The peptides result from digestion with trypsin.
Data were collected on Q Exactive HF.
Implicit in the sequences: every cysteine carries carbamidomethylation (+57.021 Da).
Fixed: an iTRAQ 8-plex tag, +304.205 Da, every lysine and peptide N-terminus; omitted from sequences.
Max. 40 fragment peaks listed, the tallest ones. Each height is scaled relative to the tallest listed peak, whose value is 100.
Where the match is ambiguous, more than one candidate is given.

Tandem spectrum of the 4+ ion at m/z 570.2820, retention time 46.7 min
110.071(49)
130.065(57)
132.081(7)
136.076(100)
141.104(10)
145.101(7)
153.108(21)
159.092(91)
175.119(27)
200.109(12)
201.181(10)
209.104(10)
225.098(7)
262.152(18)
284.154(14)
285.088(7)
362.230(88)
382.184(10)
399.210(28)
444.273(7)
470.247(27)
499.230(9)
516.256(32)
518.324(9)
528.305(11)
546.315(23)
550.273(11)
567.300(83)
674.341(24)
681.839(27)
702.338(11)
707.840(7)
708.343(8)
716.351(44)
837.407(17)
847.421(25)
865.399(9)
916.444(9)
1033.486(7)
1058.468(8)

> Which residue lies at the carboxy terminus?
The residue is arginine (R).

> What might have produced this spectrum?
#1 GPSWDPFRDWYPAHSR	0.99

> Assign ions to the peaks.
136.076	imm. Y
159.092	imm. W
362.230	b1
567.300	y5
110.071	imm. H
716.351	y11^2
516.256	internal DPFR
399.210	y3
470.247	y4
681.839	b9^2
175.119	y1
847.421	b5
546.315	b3
262.152	y2
284.154	y5^2
200.109	y3^2
550.273	y5-17
702.338	internal PFRDW
528.305	b3-18
209.104	internal AH
382.184	y3-17
518.324	a3
865.399	internal PFRDWY
916.444	y7
708.343	y11-17^2 iso1
225.098	internal HS
707.840	y11-17^2

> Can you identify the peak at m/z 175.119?
m/z 175.119 = y1; the last residue (R), charge 1+.